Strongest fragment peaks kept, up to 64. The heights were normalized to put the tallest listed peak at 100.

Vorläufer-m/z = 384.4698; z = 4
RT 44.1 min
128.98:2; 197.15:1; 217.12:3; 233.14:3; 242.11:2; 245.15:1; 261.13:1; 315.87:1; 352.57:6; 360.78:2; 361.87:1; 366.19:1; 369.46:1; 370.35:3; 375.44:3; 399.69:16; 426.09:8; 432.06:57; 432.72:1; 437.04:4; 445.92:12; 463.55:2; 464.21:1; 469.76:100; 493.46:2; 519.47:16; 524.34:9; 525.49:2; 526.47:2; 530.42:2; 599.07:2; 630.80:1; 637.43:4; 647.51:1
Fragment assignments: 599.07 (y11++), 399.69 (y11+++), 432.06 (y12+++), 469.76 (y13+++), 242.11 (b3), 426.09 (y12-H2O+++)
Candidate peptides: {"GALPHGVASDKIIEK": "secure"}
Molecular formula: C68H115N19O21
Explained intensity: 67%
Bonds covered: 3 of 14
Source protein: Proline dipeptidase (NWMN_1434, A0A0H3KCW8)
Protein positions: 190-204
Species: Staphylococcus aureus

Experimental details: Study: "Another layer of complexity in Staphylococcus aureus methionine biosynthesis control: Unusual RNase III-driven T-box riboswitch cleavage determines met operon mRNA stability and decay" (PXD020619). Sample origin: Staphylococcus aureus subsp. aureus str. Newman. Cleavage enzyme: trypsin. These are CID spectra. Fragments were measured at unit resolution, so match them within 0.5 m/z.